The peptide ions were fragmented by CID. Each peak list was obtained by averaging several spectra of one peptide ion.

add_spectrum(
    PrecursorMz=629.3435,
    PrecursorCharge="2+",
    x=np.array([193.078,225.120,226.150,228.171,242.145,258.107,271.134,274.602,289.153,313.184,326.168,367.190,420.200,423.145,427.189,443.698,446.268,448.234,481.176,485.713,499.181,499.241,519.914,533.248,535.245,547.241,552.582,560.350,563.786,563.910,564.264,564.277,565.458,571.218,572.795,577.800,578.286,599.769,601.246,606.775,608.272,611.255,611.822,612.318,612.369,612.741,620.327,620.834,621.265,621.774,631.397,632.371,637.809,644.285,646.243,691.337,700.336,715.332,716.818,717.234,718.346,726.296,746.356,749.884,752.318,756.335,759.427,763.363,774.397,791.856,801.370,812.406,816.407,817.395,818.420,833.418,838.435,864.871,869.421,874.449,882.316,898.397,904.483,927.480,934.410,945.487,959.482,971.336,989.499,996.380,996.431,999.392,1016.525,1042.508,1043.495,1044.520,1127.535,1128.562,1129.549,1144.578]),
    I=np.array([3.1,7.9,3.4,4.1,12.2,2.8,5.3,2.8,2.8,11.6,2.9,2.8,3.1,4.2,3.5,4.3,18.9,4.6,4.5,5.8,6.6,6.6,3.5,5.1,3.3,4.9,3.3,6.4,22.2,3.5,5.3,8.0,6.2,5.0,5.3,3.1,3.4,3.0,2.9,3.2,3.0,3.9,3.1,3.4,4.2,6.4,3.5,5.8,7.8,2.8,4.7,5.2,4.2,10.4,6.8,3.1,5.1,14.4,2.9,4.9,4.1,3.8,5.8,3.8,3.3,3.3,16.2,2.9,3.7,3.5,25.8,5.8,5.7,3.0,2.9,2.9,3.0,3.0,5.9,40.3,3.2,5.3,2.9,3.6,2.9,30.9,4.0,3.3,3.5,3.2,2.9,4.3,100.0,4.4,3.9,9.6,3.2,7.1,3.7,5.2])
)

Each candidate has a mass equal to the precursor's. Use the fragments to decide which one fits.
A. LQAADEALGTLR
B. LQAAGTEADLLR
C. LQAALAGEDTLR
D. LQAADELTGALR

LQAADEALGTLR, labeled A. In terms of matched b and y ions, the counts are 12 for A, 7 for B, 8 for C and 9 for D.

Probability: 0.99
Annotation: y10 = 1016.525, y8 = 874.449, y9 = 945.487, y11-H2O²⁺ = 563.786, y4 = 446.268, y7 = 759.427, b2 = 242.145, b3 = 313.184, y11-NH3²⁺ = 564.277, b2-NH3 = 225.120, b5 = 499.241, b9 = 869.421, b8 = 812.406, int QAA = 271.134, y11²⁺ = 572.795, y11 = 1144.578, y6-H2O = 612.369, b6-NH3 = 611.255, y9-H2O = 927.480, prec-H2O²⁺ = 620.327, int AAD = 258.107, b4-NH3 = 367.190